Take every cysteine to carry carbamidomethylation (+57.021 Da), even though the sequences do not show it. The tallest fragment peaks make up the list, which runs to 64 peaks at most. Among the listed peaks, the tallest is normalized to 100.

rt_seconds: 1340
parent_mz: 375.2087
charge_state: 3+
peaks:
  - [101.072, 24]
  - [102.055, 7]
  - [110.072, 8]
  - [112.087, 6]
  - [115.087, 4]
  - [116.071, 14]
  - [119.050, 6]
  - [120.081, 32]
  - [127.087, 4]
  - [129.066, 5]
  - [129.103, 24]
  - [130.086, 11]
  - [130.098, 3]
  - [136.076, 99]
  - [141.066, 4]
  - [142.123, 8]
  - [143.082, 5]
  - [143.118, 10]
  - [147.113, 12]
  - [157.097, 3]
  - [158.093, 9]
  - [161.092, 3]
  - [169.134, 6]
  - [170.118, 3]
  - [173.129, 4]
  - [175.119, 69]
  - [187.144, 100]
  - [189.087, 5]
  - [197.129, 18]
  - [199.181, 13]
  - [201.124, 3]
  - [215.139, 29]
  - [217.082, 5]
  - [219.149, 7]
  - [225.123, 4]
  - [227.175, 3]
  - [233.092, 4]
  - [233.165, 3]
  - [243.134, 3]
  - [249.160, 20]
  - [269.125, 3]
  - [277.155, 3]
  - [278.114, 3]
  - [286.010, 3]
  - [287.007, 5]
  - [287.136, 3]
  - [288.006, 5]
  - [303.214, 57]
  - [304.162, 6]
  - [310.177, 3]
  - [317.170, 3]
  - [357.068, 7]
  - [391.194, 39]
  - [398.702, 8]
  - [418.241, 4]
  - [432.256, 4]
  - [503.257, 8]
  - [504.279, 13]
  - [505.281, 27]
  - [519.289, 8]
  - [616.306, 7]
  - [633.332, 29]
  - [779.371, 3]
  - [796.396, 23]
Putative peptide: TLIYDTNKR (confidence 0.55) or TLIYESNKR (confidence 0.15) or other (confidence 0.30)
The fragments do not clearly separate these candidates.
Assignments (top candidate): {"Imm-R-17": 112.087, "Imm-Y": 136.076, "y(1)-17": 158.093, "y(1)": 175.119, "a(2)": 187.144, "int(DT-28)": 189.087, "b(2)-18": 197.129, "int(LI-28)": 199.181, "b(2)": 215.139, "int(DT)": 217.082, "int(LI)": 227.175, "int(IY-28)": 249.160, "int(IY)": 277.155, "y(2)": 303.214, "y(5)^2+": 317.170, "y(6)^2+": 398.702, "y(5)-17": 616.306, "y(5)": 633.332, "y(6)-17": 779.371, "y(6)": 796.396}

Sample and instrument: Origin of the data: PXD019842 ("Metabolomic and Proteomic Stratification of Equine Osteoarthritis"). This one is from Equus caballus. Experimental condition: material: synovial fluid; extract: native (no depletion). Proteolysis was carried out with trypsin. Which instrument? Q Exactive.